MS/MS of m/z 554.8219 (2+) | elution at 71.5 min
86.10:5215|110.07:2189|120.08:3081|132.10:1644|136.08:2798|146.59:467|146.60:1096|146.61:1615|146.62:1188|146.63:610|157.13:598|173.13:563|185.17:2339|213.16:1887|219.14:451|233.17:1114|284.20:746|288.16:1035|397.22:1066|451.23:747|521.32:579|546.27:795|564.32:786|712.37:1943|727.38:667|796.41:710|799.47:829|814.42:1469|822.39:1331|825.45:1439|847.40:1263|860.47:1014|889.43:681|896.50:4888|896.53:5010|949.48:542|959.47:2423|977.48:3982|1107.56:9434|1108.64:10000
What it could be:
* VLAIDSIHQL - almost certain
Modified residues: none
Calculated mass: 1107.6288 Da
Precursor error: +0.4 ppm
Cleavages seen: 5 of 9
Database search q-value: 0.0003
Observed mass: 1107.629 Da
Peak identities:
- precursor, 1108.64
- L/I immonium, 86.10
- y8, 896.50
- a2, 185.17
- H immonium, 110.07
- y6, 712.37
- b2, 213.16
- y1, 132.10
- y7, 825.45
- y3, 397.22
- b3, 284.20

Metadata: Taxonomy: Homo sapiens. The study characterises the HLA class I immunopeptidome of an Ewing sarcoma cell line expressing HLA-A*02:01 to find presented epitopes of the tumour-associated antigen LOXHD1. Cells were analysed before and after interferon gamma exposure, and the eluted peptides were fractionated into pools before LC-MS. The sample: run type: fraction series; strain: SK-N-MC expressing HLA-A*02:01; material: cells; health: Ewing sarcoma; treatment: untreated; extract: HLA class I peptides (bb7.2 immunoprecipitation); fraction: 5. No protease digestion was performed before the peptides were measured. These spectra were measured on Orbitrap Fusion.